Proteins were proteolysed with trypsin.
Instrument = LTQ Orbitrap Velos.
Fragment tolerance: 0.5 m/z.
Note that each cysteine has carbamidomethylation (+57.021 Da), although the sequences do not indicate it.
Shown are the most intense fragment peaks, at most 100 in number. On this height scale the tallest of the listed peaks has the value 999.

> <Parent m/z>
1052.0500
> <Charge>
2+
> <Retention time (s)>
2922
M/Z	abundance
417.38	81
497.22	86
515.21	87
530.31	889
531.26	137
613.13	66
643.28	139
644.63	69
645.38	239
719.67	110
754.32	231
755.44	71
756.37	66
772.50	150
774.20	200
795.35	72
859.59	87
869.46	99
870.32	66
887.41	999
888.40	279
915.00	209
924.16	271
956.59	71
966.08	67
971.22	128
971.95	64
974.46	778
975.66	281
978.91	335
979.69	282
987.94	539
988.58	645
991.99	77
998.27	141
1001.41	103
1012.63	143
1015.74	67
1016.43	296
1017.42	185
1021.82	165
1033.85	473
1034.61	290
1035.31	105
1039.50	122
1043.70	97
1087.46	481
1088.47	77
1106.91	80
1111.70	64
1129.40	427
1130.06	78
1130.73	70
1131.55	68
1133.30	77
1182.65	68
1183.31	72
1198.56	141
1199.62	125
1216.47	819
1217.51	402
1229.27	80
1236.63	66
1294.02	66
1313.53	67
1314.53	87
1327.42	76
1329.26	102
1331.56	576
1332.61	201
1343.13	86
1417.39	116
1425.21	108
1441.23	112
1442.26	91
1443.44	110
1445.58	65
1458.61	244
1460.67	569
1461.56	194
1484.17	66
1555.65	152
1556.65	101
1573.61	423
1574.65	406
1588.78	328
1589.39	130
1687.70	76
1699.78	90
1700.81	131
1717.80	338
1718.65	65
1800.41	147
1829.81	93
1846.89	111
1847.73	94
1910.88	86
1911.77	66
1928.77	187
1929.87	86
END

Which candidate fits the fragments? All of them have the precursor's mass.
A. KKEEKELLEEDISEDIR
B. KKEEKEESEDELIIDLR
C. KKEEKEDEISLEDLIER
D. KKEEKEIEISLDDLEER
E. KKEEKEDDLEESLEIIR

Select C (KKEEKEDEISLEDLIER). Matches among the b and y ions: 15 for A, 15 for B, 27 for C, 15 for D and 18 for E.

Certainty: 99%
Interpreted peaks: 530.31 -> y4; 645.38 -> y5; 774.20 -> y6; 974.46 -> y8; 1087.46 -> y9; 1331.56 -> y11; 1460.67 -> y12; 1588.78 -> y13; 795.35 -> y13 2+; 1717.80 -> y14; 859.59 -> y14 2+; 1846.89 -> y15; 924.16 -> y15 2+; 987.94 -> y16 2+; 515.21 -> b4; 643.28 -> b5; 772.50 -> b6; 1016.43 -> b8; 1129.40 -> b9; 1458.61 -> b12; 1573.61 -> b13; 1928.77 -> b16; 1313.53 -> y11-H2O; 1314.53 -> y11-NH3; 1699.78 -> y14-H2O; 1829.81 -> y15-NH3; 915.00 -> y15-H2O 2+; 978.91 -> y16-H2O 2+; 497.22 -> b4-H2O; 754.32 -> b6-H2O; 1555.65 -> b13-H2O; 1910.88 -> b16-H2O; 869.46 -> y7-H2O or b7-H2O; 887.41 -> y7 or b7; 1198.56 -> b10-H2O or y10-H2O; 1216.47 -> y10 or b10; 531.26 -> y4 M+1; 975.66 -> y8 M+1; 1017.42 -> b8 M+1; 1088.47 -> y9 M+1; 1332.61 -> y11 M+1; 1461.56 -> y12 M+1; 1574.65 -> b13 M+1; 1718.65 -> y14 M+1; 1847.73 -> y15 M+1; 1911.77 -> b16-H2O M+1; 1929.87 -> b16 M+1